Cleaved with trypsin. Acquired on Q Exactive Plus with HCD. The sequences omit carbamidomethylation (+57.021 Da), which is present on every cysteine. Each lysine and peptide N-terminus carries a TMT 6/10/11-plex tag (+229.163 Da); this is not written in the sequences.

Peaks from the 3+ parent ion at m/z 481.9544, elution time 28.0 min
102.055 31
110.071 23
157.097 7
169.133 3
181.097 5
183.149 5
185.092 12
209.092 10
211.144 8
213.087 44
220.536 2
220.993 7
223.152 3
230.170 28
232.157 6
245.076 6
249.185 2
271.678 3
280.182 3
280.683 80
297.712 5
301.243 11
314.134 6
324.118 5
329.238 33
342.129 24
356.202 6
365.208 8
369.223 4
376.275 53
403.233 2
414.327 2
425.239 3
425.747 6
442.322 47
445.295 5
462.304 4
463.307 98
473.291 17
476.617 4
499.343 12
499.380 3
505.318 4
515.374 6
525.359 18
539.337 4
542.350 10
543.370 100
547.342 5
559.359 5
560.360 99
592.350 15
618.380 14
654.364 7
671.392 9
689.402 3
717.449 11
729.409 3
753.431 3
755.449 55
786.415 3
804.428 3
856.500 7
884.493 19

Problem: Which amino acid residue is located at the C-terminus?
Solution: K, that is, lysine.

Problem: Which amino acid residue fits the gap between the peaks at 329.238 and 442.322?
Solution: Observed difference: 113.084. Matching residue: leucine or isoleucine (L/I). Residue mass: 113.084.

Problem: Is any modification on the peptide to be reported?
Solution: None to report.

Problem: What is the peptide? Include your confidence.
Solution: VLTPDEPSK
Probability correct: 99%
Also possible: -

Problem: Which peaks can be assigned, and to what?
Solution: [(102.055, "imm. E"), (157.097, "internal PS-CO"), (185.092, "internal PS"), (213.087, "internal PD"), (223.152, "y2-H2O++"), (230.170, "tag ion"), (232.157, "y2++"), (245.076, "internal DE"), (271.678, "y3-H2O++"), (280.683, "y3++"), (301.243, "a1"), (314.134, "internal TPD"), (324.118, "internal PDE-H2O"), (329.238, "b1"), (342.129, "internal PDE"), (376.275, "y1"), (414.327, "a2"), (442.322, "b2"), (445.295, "y2-H2O"), (463.307, "y2"), (515.374, "a3"), (525.359, "b3-H2O"), (542.350, "y3-H2O"), (543.370, "b3"), (560.360, "y3"), (671.392, "y4-H2O"), (689.402, "y4"), (755.449, "b5"), (786.415, "y5-H2O"), (804.428, "y5"), (856.500, "a6"), (884.493, "b6")]
Probably co-isolated: GIFAVHSEK (3+), giving y2 505.318, b3 547.342, y3 592.350, b4 618.380, b5 717.449, y4 729.409